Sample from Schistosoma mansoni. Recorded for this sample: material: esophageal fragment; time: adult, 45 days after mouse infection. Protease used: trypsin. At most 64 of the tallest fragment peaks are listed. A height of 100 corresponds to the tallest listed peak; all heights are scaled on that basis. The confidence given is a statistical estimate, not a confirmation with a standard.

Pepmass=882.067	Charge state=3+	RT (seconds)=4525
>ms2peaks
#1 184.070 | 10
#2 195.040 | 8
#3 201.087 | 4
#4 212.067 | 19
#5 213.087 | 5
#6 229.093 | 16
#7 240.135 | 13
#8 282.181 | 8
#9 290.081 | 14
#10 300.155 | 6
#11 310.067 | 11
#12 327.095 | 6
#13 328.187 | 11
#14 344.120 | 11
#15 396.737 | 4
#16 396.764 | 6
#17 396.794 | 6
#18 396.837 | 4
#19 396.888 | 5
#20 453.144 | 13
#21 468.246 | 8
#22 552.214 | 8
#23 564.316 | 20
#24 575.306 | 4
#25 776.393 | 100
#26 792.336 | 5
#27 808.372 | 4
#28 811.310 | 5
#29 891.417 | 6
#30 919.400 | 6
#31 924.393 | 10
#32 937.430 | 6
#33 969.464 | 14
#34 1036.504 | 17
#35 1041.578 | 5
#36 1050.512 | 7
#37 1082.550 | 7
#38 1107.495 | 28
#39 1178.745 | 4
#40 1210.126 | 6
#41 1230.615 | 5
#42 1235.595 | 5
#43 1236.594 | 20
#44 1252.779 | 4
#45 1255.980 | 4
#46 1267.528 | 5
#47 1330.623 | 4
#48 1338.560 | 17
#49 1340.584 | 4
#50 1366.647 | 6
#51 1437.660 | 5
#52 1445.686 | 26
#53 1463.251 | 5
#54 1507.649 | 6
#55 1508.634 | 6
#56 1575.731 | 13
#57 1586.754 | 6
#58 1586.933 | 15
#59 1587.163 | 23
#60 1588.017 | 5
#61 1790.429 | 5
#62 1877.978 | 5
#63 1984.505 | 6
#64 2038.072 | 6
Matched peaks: 240.135 is PAA internal; 290.081 is b2; 453.144 is b3; 552.214 is b4; 564.316 is y4; 776.393 is y6; 811.310 is b6; 891.417 is y7; 924.393 is b7; 1107.495 is y9; 1235.595 is b10; 1267.528 is y10; 1338.560 is y11
Candidate peptides:
- C[+57.0215]EYVMQLITPAAC[+57.0215]SEDPDELFR (90%)
Modifications: carbamidomethylation on C1 and carbamidomethylation on C13
Theoretical neutral mass: 2643.1655 Da
Share of listed intensity explained: 37%
Backbone bonds with an ion: 12 of 21
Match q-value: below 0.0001
From protein: Glucosidase 2 subunit beta (A0A3Q0KLU8)
Protein positions: 423-444
Observed mass: 2643.179 Da
Residues the ladder does not order: C1-E2, M5-Q6, I8-P10, S14-E15, P17-D18, E19-R22
Probably mixed in: NNDPALADFIESEFLHEQEDAIK [z=3] - 229.093 is b2; 344.120 is b3; 575.306 is y5; 969.464 is y8; 1082.550 is y9; 1445.686 is y12